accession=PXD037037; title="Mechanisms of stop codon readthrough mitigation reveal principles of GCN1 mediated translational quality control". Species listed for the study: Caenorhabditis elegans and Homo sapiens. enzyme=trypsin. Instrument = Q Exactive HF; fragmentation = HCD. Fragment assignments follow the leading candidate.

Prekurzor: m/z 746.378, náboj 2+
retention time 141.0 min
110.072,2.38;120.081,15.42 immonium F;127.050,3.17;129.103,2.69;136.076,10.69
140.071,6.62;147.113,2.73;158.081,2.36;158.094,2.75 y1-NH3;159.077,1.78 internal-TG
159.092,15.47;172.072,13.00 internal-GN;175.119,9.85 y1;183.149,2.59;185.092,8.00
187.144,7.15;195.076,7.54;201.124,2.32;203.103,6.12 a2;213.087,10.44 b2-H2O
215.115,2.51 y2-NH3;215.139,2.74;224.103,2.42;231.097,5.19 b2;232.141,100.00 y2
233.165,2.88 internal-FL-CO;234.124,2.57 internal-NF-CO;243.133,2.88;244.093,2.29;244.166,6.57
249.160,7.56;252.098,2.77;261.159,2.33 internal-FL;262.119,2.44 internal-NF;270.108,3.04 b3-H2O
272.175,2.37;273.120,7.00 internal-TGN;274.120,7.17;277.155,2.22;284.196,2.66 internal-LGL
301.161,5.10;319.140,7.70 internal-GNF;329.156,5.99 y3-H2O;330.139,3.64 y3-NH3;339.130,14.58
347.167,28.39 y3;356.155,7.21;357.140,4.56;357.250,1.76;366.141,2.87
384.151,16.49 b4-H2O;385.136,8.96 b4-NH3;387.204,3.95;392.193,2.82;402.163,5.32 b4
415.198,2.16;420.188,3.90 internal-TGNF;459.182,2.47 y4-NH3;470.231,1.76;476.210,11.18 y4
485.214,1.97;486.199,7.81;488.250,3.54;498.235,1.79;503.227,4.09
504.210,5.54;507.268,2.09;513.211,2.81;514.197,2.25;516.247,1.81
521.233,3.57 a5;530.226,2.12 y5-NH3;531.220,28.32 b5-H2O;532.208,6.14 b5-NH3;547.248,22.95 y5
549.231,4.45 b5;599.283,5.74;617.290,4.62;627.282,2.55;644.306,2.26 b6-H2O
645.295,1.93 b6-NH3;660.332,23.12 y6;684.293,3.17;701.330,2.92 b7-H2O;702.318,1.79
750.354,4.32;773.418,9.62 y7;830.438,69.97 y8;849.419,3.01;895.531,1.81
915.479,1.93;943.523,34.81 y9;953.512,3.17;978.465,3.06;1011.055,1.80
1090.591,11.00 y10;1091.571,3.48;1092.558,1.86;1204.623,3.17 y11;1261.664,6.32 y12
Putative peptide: ETGNFLGLLAEN[Deamidated]GR, secure
Modifications: deamidation on N12; Share of listed intensity explained: 69%; Bonds covered: 12 of 13; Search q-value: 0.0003; From protein: Oligomycin sensitivity conferral protein (atp-3, Q7JNG1); Position in protein: 119-132; Order not fixed by the main ion series: E1-T2